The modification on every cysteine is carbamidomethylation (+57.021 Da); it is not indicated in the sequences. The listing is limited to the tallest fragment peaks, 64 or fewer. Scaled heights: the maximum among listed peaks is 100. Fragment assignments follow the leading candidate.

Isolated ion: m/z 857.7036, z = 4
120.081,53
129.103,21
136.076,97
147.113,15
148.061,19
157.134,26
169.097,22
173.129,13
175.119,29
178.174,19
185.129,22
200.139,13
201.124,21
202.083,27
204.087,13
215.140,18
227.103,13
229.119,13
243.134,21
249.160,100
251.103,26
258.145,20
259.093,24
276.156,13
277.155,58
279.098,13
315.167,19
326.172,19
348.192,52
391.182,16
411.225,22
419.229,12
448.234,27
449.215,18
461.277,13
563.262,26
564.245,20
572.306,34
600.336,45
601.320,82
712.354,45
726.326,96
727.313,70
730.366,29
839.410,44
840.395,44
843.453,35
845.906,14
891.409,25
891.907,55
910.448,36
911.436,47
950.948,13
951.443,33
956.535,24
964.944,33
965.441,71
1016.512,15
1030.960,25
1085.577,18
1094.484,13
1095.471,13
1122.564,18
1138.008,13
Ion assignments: 147.11 (y1 +K) | 276.16 (y2 +Q(deam)) | 391.18 (y3 +D) | 601.32 (y5 +PI) | 730.37 (y6 +E) | 843.45 (y7 +L) | 956.54 (y8 +L) | 1085.58 (y9 +E) | 277.16 (b2 +YI) | 348.19 (b3 +A) | 461.28 (b4 +I) | 129.10 (y1-H2O) | 258.15 (y2-H2O) | 712.35 (y6-H2O) | 249.16 (a2) | 326.17 (int(VEP)) | 411.23 (int(EPAL)) | 136.08 (Y immonium)
Matches:
1) YIAIASTTVETAEPEKEVEPALELLEPIDQ(deam)K (prob. 0.90)
PTMs: deamidation on Q30 | Molecular formula: C153H247N33O55 | Share of listed intensity explained: 34% | Bonds covered: 11 of 30 | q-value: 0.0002 | Source protein: Rab GDP dissociation inhibitor alpha (Gdi1, P50396) | Organism: Mus musculus

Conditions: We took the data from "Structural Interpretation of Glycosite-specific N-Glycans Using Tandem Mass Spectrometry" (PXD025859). Sample conditions: organism: Mus musculus; material: brain; treatment: sialidase. Proteolysis: trypsin. For these measurements the instrument was Orbitrap Fusion Lumos and fragmentation was done by HCD.